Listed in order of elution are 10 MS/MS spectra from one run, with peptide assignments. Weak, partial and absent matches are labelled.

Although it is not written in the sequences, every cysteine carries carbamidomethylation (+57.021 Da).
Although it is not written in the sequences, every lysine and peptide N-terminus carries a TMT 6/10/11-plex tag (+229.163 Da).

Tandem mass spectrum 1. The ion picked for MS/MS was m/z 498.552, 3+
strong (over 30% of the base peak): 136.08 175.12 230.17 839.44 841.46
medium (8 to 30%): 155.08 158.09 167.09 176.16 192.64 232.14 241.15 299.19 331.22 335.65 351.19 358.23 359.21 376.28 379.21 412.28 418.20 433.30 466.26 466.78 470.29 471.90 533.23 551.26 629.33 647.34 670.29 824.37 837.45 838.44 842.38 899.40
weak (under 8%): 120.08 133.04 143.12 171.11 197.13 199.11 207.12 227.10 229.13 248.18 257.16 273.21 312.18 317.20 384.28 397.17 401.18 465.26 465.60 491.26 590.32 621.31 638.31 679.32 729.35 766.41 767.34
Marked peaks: y1 +R = 175.12 | y3 +QD = 418.20 | y4 +D = 533.23 | y5^2 +H = 335.65 | y6 +P = 767.34 | b1 +S[Phospho] = 397.17 | b3 +IC = 670.29 | y1-NH3 = 158.09 | y3-NH3 = 401.18 | b2-H3PO4 = 412.28 | b4-H3PO4 = 629.33 | Imm-C(cam) = 133.04 | tag ion = 230.17
Shortlist: {"S[Phospho]ICGPHDQDR": "95%"}
Modifications: phosphorylation on S1
Calculated monoisotopic mass: 1492.6333 Da
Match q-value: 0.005
Precursor neutral mass: 1492.634 Da

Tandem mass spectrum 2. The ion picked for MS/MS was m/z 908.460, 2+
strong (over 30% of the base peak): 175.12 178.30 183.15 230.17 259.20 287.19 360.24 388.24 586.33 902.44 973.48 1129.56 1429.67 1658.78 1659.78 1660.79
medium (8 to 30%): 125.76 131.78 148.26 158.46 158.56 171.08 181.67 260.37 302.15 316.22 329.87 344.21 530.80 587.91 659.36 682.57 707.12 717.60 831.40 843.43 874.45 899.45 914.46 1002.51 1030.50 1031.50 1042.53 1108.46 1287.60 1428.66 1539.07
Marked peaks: y1 +R = 175.12 | y6 = 586.33 | y9 +GP[Oxidation]S = 843.43 | y10 +A = 914.46 | y12 +GA = 1042.53 | y13 +S = 1129.56 | y16 +P[Oxidation]GE = 1428.66 | b1 +G = 287.19 | b2 +T = 388.24 | b7 = 831.40 | b8 +A = 902.44 | b9 +A = 973.48 | b10 +G = 1030.50 | b13 +P[Oxidation]SG = 1287.60 | y3-NH3 = 302.15 | a1 = 259.20 | a2 = 360.24 | a8 = 874.45 | a10 = 1002.51 | precursor-H2O^2 = 899.45 | internal P[Oxidation]G = 171.08 | tag ion = 230.17
Shortlist: {"GTP[Oxidation]GESGAAGP[Oxidation]SGPIGSR": "70%"}
Precursor neutral mass: 1814.905 Da

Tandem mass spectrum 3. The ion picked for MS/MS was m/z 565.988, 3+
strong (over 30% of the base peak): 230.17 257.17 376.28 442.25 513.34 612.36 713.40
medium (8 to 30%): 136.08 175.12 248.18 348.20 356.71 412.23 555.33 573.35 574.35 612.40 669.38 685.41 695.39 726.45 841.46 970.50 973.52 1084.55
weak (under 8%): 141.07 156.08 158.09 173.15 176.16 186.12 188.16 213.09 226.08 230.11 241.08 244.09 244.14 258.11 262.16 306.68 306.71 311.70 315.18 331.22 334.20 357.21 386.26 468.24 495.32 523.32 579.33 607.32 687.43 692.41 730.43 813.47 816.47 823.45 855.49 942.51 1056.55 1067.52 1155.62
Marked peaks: y1 +K = 376.28 | y2 +H = 513.34 | y2^2 = 257.17 | y3 +V = 612.40 | y3^2 = 306.71 | y4 +N = 726.45 | y5 +E = 855.49 | b2 +PD = 442.25 | b3 +L = 555.33 | b4 +G = 612.36 | b5 +T = 713.40 | b6 +Q = 841.46 | b7 +E = 970.50 | b8 +N = 1084.55 | y2-H2O = 495.32 | b5-H2O = 695.39 | b6-H2O = 823.45 | b8-NH3 = 1067.52 | a5 = 685.41 | a6 = 813.47 | a7 = 942.51 | a8 = 1056.55 | internal EN-H2O = 226.08 | internal TQ = 230.11 | internal EN = 244.09 | internal QE = 258.11 | tag ion = 230.17
Shortlist: {"PDLGTQENVHK": "99%"}
Modifications: only the fixed ones
Calculated monoisotopic mass: 1694.9357 Da
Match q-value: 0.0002
Precursor neutral mass: 1694.942 Da

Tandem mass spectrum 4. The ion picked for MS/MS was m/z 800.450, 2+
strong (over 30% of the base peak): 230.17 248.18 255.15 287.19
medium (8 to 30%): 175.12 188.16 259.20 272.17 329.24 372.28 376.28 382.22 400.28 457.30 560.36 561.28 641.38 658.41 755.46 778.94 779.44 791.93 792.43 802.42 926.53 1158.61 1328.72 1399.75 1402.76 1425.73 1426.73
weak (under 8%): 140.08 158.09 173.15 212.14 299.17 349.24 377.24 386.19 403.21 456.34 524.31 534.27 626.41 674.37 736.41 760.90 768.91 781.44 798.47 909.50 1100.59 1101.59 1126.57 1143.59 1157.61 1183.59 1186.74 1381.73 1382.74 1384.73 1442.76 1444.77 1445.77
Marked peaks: y1 +R = 175.12 | y2 +P = 272.17 | y3 +M = 403.21 | y5 +GT = 561.28 | y6 +L = 674.37 | y7 +Q = 802.42 | y10 +PSR[Deamidated] = 1143.59 | b1 +G = 287.19 | b2 +L = 400.28 | b3 +G = 457.30 | b5 +PS = 641.38 | b6 +R[Deamidated] = 798.47 | b7 +Q = 926.53 | b11 = 1328.72 | y1-NH3 = 158.09 | y2-NH3 = 255.15 | y3-NH3 = 386.19 | y10-NH3 = 1126.57 | y11-NH3 = 1183.59 | b6-NH3 = 781.44 | b7-NH3 = 909.50 | a1 = 259.20 | a2 = 372.28 | precursor-NH3^2 = 791.93 | internal QLG = 299.17 | tag ion = 230.17 | precursor-NH3^2 isotope = 792.43
Shortlist: {"GLGPSR[Deamidated]QLGTMPR": "85%"}
Modifications: citrullination on R6
Calculated monoisotopic mass: 1598.8766 Da
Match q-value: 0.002
Precursor neutral mass: 1598.885 Da

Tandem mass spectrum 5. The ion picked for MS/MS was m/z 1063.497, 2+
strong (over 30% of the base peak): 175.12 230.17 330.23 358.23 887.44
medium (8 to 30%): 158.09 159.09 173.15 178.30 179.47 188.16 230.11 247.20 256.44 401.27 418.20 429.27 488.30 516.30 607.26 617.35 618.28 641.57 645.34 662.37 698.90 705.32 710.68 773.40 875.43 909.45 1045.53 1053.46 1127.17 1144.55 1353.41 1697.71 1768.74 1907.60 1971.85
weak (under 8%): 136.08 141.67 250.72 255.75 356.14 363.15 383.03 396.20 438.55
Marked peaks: y1 +R = 175.12 | y3 +QN[Deamidated] = 418.20 | y5 +AE = 618.28 | y6 +S = 705.32 | y9 +ANY = 1053.46 | y14 = 1697.71 | y15 +A = 1768.74 | b1 +Q = 358.23 | b2 +A = 429.27 | b3 +S = 516.30 | b4 +E = 645.34 | b5 +Q = 773.40 | b6 +N = 887.44 | b8 +WA = 1144.55 | y1-NH3 = 158.09 | a1 = 330.23 | a2 = 401.27 | a3 = 488.30 | a4 = 617.35 | Imm-Y = 136.08 | Imm-W = 159.09 | tag ion = 230.17
Shortlist: {"QASEQNWANYSAEQN[Deamidated]R": "95%"}
Modifications: deamidation on N15
Calculated monoisotopic mass: 2124.9664 Da
Precursor neutral mass: 2124.979 Da

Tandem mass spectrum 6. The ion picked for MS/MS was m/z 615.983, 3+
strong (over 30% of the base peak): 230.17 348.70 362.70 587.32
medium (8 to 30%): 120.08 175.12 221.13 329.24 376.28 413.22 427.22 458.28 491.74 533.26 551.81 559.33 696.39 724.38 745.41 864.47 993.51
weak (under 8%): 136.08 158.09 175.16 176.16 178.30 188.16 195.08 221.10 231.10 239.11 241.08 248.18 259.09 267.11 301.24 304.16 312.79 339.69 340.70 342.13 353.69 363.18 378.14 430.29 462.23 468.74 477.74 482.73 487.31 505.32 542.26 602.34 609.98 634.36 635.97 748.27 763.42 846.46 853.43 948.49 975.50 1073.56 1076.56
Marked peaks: y1 +K = 376.28 | y2 +E = 505.32 | y3 +E = 634.36 | y5 +T[Dehydrated]F = 864.47 | y6 +E = 993.51 | b1 +V = 329.24 | b2 +E = 458.28 | b3 +E = 587.32 | b4 +H = 724.38 | b4^2 = 362.70 | b5 +E = 853.43 | b5^2 = 427.22 | b6^2 +E = 491.74 | b7^2 +T[Dehydrated] = 533.26 | y2-H2O = 487.31 | y4-H2O = 763.42 | y5-H2O = 846.46 | y6-H2O = 975.50 | b4-H2O^2 = 353.69 | b6-H2O^2 = 482.73 | a1 = 301.24 | a2 = 430.29 | a3 = 559.33 | a4 = 696.39 | precursor-H2O^3 = 609.98 | internal EE-CO = 231.10 | internal EH-CO = 239.11 | internal EE-H2O = 241.08 | internal EE = 259.09 | internal EH = 267.11 | internal EET[Dehydrated] = 342.13 | Imm-F = 120.08 | tag ion = 230.17
Shortlist: {"VEEHEET[Dehydrated]FEEK": "50%", "VEEHEETFE[Dehydrated]EK": "25%"}
Precursor neutral mass: 1844.927 Da

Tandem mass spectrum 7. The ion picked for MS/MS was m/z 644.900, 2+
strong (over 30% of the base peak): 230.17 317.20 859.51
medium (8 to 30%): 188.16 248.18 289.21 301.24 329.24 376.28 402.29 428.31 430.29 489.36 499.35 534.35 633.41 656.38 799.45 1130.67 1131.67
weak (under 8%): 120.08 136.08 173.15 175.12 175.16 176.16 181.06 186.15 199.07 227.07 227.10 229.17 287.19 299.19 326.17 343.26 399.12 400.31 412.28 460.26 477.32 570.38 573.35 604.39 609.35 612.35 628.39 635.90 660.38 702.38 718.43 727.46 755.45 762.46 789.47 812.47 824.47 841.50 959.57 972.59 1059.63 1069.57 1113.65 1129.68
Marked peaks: y1 +K = 376.28 | y2 +T = 477.32 | y3 +G = 534.35 | y4 +V = 633.41 | y5 +E = 762.46 | y6 +P = 859.51 | y7 +L = 972.59 | b1 +S = 317.20 | b2 +L = 430.29 | b4 +PE = 656.38 | b5 +V = 755.45 | b6 +G = 812.47 | y6-H2O = 841.50 | b2-H2O = 412.28 | a1 = 289.21 | a2 = 402.29 | a3 = 499.35 | a4 = 628.39 | a5 = 727.46 | precursor-H2O^2 = 635.90 | internal PEV = 326.17 | tag ion = 230.17
Shortlist: {"SLPEVGTK": "99%"}
Modifications: only the fixed ones
Calculated monoisotopic mass: 1287.7804 Da
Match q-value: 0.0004
Precursor neutral mass: 1287.785 Da

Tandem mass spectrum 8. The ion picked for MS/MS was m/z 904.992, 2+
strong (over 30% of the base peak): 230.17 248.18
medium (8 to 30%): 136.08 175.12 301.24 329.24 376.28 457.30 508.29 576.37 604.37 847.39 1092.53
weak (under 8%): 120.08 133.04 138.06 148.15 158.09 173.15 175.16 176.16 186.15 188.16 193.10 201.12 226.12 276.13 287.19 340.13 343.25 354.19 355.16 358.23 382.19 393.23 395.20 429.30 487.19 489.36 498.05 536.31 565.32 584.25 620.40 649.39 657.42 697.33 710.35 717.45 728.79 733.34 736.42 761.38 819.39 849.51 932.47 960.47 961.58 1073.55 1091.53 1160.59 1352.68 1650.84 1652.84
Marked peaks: y1 +R = 175.12 | y3 +GY = 395.20 | y4 +L = 508.29 | y6 +SD = 710.35 | y9 +PFH = 1091.53 | b1 +V = 329.24 | b2 +Q = 457.30 | b3 +F = 604.37 | b4 +I = 717.45 | b6 +PF = 961.58 | y1-NH3 = 158.09 | a1 = 301.24 | a2 = 429.30 | a3 = 576.37 | internal HSD = 340.13 | internal PFH = 382.19 | internal FHSD = 487.19 | internal PFHSD = 584.25 | internal PFHSDL = 697.33 | Imm-F = 120.08 | Imm-Y = 136.08 | tag ion = 230.17 | y9 isotope = 1092.53
Shortlist: {"VQFIPFHSDLGYR with an M+1 precursor": "99%"}
Modifications: only the fixed ones
Calculated monoisotopic mass: 1806.9620 Da
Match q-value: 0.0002
Precursor neutral mass: 1807.969 Da (M+1 peak)

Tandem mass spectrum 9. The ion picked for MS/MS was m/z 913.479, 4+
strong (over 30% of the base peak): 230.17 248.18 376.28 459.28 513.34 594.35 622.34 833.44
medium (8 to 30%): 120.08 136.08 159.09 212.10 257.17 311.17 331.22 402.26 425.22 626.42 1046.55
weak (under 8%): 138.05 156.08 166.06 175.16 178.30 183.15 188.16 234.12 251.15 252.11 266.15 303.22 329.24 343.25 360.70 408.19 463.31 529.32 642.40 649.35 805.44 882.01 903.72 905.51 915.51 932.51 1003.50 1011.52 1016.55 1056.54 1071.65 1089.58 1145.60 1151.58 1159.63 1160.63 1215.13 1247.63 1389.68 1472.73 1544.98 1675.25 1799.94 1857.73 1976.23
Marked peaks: y1 +K = 376.28 | y2 +H = 513.34 | y2^2 = 257.17 | y3 +I = 626.42 | y7 = 1071.65 | b1 +T = 331.22 | b2 +A = 402.26 | b3 +G = 459.28 | b4 +Y = 622.34 | b6 +PN = 833.44 | b7 +V = 932.51 | b8 +N = 1046.55 | b9 +I = 1159.63 | a1 = 303.22 | a4 = 594.35 | a6 = 805.44 | internal PN = 212.10 | internal IH = 251.15 | internal HN = 252.11 | internal PNV = 311.17 | internal PNVN = 425.22 | Imm-F = 120.08 | Imm-Y = 136.08 | Imm-W = 159.09 | tag ion = 230.17 | b9 isotope = 1160.63
Shortlist: {"TAGYPNVNIHNFTTSWRDGM[Oxidation]AFNALIHK with an M+1 precursor": "70%", "TAGYPNVNIHNFTTSW[Oxidation]RDGMAFNALIHK with an M+1 precursor": "15%"}
Precursor neutral mass: 3649.887 Da (M+1 peak)

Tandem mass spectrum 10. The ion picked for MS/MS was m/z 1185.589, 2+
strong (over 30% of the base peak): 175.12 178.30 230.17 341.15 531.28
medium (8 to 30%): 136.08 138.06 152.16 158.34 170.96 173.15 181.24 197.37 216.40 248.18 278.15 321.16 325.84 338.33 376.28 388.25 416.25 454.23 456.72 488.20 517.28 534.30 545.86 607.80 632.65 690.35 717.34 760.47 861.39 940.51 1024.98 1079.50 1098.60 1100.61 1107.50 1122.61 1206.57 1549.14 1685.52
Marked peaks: y1 +R = 175.12 | y4 +PVY = 534.30 | y6 +LL = 760.47 | y9 +PQD = 1100.61 | b1 +W = 416.25 | b2 +N[Deamidated] = 531.28 | b4 +GE = 717.34 | b6 +GS = 861.39 | y2-NH3 = 321.16 | y4-NH3 = 517.28 | b8-CH4SO = 1107.50 | b9-CH4SO = 1206.57 | a1 = 388.25 | internal PQD = 341.15 | internal PQDL = 454.23 | Imm-Y = 136.08 | tag ion = 230.17
Shortlist: {"WN[Deamidated]GEGSM[Oxidation]YVPQDLLPVYR": "90%"}
Modifications: deamidation on N2 and oxidation on M7
Calculated monoisotopic mass: 2369.1565 Da
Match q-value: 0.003
Precursor neutral mass: 2369.163 Da

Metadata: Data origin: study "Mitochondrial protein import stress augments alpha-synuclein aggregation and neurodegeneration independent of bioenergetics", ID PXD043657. The sample was sourced from Mus musculus. Mouse model of Parkinson disease expressing A53T alpha-synuclein was compared with the same model carrying a mild mitochondrial protein import clogger (Ant1 mutant). Detergent-insoluble fractions of spinal cord were analysed by TMT proteomics to find co-aggregating mitochondrial proteins. Recorded for this sample: material: spinal cord, Triton X-100 insoluble fraction; extract: 0.5% Triton X-100 insoluble fraction. The peptides come from proteins digested with trypsin. Instrument used: Orbitrap Fusion Lumos.